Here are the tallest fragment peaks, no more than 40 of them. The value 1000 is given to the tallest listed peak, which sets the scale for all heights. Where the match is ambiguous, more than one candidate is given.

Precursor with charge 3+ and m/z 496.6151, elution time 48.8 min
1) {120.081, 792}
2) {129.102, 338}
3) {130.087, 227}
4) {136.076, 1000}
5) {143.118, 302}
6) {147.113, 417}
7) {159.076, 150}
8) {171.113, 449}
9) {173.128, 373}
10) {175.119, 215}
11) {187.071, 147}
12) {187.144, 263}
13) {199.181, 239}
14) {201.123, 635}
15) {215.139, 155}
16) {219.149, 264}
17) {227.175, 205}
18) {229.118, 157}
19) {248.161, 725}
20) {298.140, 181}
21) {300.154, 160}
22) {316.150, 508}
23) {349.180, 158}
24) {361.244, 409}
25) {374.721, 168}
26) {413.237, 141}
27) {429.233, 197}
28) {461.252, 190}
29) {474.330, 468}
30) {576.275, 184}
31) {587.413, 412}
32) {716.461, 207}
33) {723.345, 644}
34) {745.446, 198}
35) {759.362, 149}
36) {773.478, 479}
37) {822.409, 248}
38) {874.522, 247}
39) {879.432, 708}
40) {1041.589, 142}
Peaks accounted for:
| m/z | ion |
|---|---|
| 129.102 | y1-H2O+ |
| 130.087 | y1-NH3+ |
| 143.118 | int LG-CO |
| 147.113 | y1+ |
| 159.076 | int TG |
| 171.113 | int LG |
| 173.128 | a2+ |
| 187.071 | int GE |
| 187.144 | int IT-CO |
| 199.181 | int IL-CO |
| 201.123 | b2+ |
| 215.139 | int IT |
| 227.175 | int IL |
| 229.118 | int DL |
| 248.161 | y2+ |
| 298.140 | b3-H2O+ |
| 300.154 | int GEI |
| 316.150 | b3+ |
| 361.244 | y3+ |
| 413.237 | int GEIL |
| 429.233 | b4+ |
| 474.330 | y4+ |
| 587.413 | y5+ |
| 716.461 | y6+ |
| 773.478 | y7+ |
| 874.522 | y8+ |
| 1041.589 | y10-H2O+ |
Matches:
1. LSDLGQTGEILITK	0.99
Theoretical neutral mass: 1486.8243 Da | Error: -0.5 ppm | Bond coverage: 11 of 13 | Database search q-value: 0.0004 | Taxon: Psylliodes chrysocephalus | Residues whose order the peaks leave open: L1-S2, G5-Q6

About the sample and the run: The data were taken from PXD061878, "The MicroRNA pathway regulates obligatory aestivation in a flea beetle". The sample originates from Psylliodes chrysocephalus. Conditions of this sample: material: whole body, adult females (pool of 4). Proteolysis: trypsin. Acquisition: HCD on Q Exactive.